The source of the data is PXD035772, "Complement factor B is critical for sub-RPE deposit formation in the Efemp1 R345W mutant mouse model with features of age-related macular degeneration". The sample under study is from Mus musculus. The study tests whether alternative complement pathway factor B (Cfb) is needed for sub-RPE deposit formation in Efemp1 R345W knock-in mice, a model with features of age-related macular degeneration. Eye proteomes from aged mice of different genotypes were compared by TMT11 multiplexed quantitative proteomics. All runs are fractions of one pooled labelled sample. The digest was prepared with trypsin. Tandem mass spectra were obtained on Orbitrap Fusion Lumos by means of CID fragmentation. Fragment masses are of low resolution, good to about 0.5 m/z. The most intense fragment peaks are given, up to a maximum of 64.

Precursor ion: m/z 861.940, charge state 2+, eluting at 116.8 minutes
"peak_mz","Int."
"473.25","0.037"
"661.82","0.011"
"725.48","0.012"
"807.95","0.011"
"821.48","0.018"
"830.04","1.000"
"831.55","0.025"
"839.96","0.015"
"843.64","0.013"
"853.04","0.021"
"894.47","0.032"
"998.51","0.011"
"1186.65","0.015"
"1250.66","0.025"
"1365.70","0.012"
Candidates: {"[+229.1629]-QDLQDMSQM[+15.9949]ILR": "uncertain", "[+229.1629]-QDLQDM[+15.9949]SQMILR": "uncertain"}
Protein's organism: Mus musculus
Neutral mass: 1721.865 Da
Fragment matches, assuming the first: b2 = 473.25, precursor-H2O 2+ = 853.04, y7 = 894.47, y10 = 1250.66